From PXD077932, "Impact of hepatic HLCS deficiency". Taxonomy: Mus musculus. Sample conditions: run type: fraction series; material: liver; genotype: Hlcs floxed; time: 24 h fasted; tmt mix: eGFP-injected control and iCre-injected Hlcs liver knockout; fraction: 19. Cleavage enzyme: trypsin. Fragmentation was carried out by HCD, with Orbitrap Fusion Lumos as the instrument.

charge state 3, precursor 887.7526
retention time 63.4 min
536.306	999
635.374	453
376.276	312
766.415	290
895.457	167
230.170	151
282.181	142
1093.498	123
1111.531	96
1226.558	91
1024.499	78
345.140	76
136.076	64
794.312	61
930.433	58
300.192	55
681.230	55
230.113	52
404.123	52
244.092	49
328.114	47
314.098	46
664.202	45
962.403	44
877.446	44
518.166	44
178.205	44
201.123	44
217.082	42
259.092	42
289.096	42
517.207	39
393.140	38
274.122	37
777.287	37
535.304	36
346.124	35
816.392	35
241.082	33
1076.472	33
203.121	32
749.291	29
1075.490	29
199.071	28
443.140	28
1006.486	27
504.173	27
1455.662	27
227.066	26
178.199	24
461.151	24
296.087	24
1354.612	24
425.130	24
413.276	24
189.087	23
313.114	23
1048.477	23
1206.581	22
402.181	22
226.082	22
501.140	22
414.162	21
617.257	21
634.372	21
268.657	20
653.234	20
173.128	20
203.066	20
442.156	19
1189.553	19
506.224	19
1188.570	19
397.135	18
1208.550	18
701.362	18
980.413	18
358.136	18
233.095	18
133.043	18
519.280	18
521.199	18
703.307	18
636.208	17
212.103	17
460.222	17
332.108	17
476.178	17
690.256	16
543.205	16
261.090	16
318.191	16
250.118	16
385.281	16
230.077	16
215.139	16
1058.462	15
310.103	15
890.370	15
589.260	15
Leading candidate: LSVLC[Carbamidomethyl]QDNYLTQDSEEMVC[Carbamidomethyl]K[TMT6plex]
How sure: secure, 99%
Mods: carbamidomethylation on C5, carbamidomethylation on C19 and a TMT 6/10/11-plex tag on K20; Bonds covered: 17 of 19; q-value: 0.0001; Protein: Complement factor H (Cfh, P06909); Precursor neutral mass: 2660.236 Da
Fragment matches: {"133.043": "imm(C(cam))", "136.076": "imm(Y)", "173.128": "a2", "189.087": "int. SE-CO", "199.071": "int. SE-H2O", "201.123": "b2", "203.066": "int. DS", "212.103": "int. TQ-H2O", "215.139": "int. LT", "217.082": "int. SE", "230.077": "int. DN", "230.113": "int. TQ", "230.170": "tag ion", "233.095": "int. EM-CO", "241.082": "int. EE-H2O", "244.092": "int. QD", "259.092": "int. EE", "261.090": "int. EM", "268.657": "y2++", "274.122": "int. LC[Carbamidomethyl]", "282.181": "b3-H2O", "289.096": "int. C[Carbamidomethyl]Q", "300.192": "b3", "314.098": "int. DSE-H2O", "318.191": "y3++", "328.114": "int. SEE-H2O", "332.108": "int. DSE", "345.140": "int. TQD", "346.124": "int. SEE", "358.136": "int. QDN", "376.276": "y1", "385.281": "a4", "393.140": "int. DNY", "402.181": "int. LC[Carbamidomethyl]Q", "404.123": "int. C[Carbamidomethyl]QD", "413.276": "b4", "460.222": "int. SVLC[Carbamidomethyl]", "461.151": "int. DSEE", "506.224": "int. DNYL", "517.207": "int. LC[Carbamidomethyl]QD", "518.166": "int. C[Carbamidomethyl]QDN", "519.280": "y2-NH3", "521.199": "int. QDNY", "536.306": "y2", "635.374": "y3", "701.362": "b6", "766.415": "y4", "816.392": "b7", "877.446": "y5-H2O", "895.457": "y5", "930.433": "b8", "1006.486": "y6-H2O", "1024.499": "y6", "1075.490": "b9-H2O", "1076.472": "b9-NH3", "1093.498": "b9", "1111.531": "y7", "1188.570": "b10-H2O", "1189.553": "b10-NH3", "1206.581": "b10", "1208.550": "y8-H2O", "1226.558": "y8", "1354.612": "y9", "1455.662": "y10"}